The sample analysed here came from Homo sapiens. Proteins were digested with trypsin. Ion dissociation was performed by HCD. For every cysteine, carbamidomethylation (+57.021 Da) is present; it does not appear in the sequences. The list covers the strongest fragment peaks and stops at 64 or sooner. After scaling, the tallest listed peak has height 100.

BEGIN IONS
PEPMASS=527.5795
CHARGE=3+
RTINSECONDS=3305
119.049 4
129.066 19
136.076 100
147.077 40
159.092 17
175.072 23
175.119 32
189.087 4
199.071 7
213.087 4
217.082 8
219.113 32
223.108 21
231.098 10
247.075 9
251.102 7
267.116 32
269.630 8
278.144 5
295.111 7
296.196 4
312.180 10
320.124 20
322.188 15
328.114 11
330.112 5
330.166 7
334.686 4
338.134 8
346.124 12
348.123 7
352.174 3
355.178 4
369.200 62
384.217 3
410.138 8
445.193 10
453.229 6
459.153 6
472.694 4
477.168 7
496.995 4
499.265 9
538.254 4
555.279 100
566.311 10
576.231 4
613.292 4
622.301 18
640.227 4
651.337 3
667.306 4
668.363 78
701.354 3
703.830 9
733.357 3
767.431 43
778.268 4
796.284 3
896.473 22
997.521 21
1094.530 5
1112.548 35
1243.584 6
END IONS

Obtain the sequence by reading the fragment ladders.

Converting the precursor at m/z 527.5795 (3+) to neutral mass gives 1579.717 Da.

Take water plus a proton (19.018) as the start and read the y series from the C-terminus:
y1 175.119: +156.101 = R
y2 312.180: +137.061 = H
y3 369.200: +57.020 = G
y4 555.279: +186.079 = W
y5 668.363: +113.084 = L/I
y6 767.431: +99.068 = V
y7 896.473: +129.042 = E
y8 997.521: +101.048 = T
y9 1112.548: +115.027 = D
y10 1243.584: +131.036 = M
The whole peptide (MH+) lies 337.14 above the last y ion, matching a gap, left open

The b series goes from the N-terminus, and its starting value is a proton (1.007):
b2 175.072: +174.065 = a gap consistent with S + S
b3 338.134: +163.062 = Y

From these steps alone: [174.065]YMDTEVLWGHR. I and L are not distinguished.

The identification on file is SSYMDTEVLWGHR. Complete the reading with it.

The gap of 174.065 is SS, calculated 174.064.
The whole peptide comes to 1579.709 Da, against 1579.717 measured.

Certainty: 99%
Fragment assignments:
m/z 136.076: Imm-Y
m/z 147.077: a(2)
m/z 159.092: Imm-W
m/z 175.072: b(2)
m/z 175.119: y(1)
m/z 189.087: int DT-CO
m/z 199.071: int DT-H2O
m/z 213.087: int TE-H2O
m/z 217.082: int DT
m/z 223.108: int SY-CO
m/z 231.098: int TE
m/z 247.075: int MD
m/z 251.102: int SY
m/z 267.116: int YM-CO
m/z 269.630: y(4)-NH3++
m/z 278.144: y(4)++
m/z 295.111: int YM
m/z 312.180: y(2)
m/z 320.124: b(3)-H2O
m/z 328.114: int DTE-H2O
m/z 330.112: int MDT-H2O
m/z 330.166: int TEV
m/z 334.686: y(5)++
m/z 338.134: b(3)
m/z 346.124: int DTE
m/z 348.123: int MDT
m/z 352.174: y(3)-NH3
m/z 369.200: y(3)
m/z 384.217: y(6)++
m/z 410.138: int YMD
m/z 445.193: int DTEV
m/z 477.168: int MDTE
m/z 499.265: y(8)++
m/z 538.254: y(4)-NH3
m/z 555.279: y(4)
m/z 613.292: y(10)-H2O++
m/z 622.301: y(10)++
m/z 651.337: y(5)-NH3
m/z 668.363: y(5)
m/z 703.830: y(11)++
m/z 767.431: y(6)
m/z 796.284: b(7)-H2O
m/z 896.473: y(7)
m/z 997.521: y(8)
m/z 1094.530: y(9)-H2O
m/z 1112.548: y(9)
m/z 1243.584: y(10)